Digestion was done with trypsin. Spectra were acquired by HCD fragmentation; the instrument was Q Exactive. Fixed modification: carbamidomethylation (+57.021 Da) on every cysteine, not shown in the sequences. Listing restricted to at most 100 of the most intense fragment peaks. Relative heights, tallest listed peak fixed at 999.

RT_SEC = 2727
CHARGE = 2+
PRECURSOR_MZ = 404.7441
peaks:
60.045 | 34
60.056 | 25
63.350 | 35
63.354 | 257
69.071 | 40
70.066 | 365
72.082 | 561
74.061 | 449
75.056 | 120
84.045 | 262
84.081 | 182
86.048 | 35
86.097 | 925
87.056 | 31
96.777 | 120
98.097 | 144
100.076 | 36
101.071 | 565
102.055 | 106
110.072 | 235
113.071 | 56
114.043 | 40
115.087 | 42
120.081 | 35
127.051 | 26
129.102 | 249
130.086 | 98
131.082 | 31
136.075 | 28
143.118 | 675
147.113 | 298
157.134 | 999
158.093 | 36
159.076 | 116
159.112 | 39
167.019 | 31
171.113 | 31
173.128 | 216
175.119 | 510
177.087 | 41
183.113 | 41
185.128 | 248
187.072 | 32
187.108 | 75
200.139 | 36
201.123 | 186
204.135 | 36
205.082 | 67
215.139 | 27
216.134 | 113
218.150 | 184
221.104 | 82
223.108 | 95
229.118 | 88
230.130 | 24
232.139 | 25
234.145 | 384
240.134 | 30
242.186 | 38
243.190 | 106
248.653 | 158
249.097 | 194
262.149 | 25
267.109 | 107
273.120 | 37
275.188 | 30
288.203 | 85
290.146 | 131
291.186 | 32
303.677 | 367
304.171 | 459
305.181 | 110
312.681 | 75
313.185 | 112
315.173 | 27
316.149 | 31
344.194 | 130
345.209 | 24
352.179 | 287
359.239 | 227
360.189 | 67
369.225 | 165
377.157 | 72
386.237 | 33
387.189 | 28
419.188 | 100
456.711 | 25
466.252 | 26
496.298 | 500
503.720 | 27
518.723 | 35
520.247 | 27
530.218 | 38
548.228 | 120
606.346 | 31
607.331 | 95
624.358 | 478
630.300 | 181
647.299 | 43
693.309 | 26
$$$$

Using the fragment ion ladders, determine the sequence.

Precursor neutral mass is 807.474 Da (m/z 404.7441, charge state 2+).

Reading from the C-terminal end, the y series starts at water plus a proton (19.018):
y1 175.119: +156.101 = R
y2 288.203: +113.084 = L/I
y3 359.239: +71.036 = A
y4 496.298: +137.059 = H
y5 624.358: +128.060 = Q
Interval from the last y ion to the full peptide (MH+): 184.12 = a gap consistent with A + L/I

In the b series, reading runs from the N-terminus and begins at a proton (1.007):
b2 185.128: +184.121 = a gap consistent with A + L/I
b3 313.185: +128.057 = Q

Together the steps give [184.121]QHALR, with each open stretch written as its mass. I and L are not distinguished.

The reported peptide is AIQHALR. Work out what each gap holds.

184.121: AI, 184.121 by calculation
The peptide's calculated mass is 807.472 Da.

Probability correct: 99%
Annotation:
84.045: immonium Q-NH3
86.097: immonium L/I
101.071: immonium Q
110.072: immonium H
157.134: a2
158.093: y1-NH3
175.119: y1
185.128: b2
248.653: y4(2+)
288.203: y2
304.171: y5-NH3(2+)
312.681: y5(2+)
313.185: b3
359.239: y3
369.225: y6(2+)
496.298: y4
607.331: y5-NH3
624.358: y5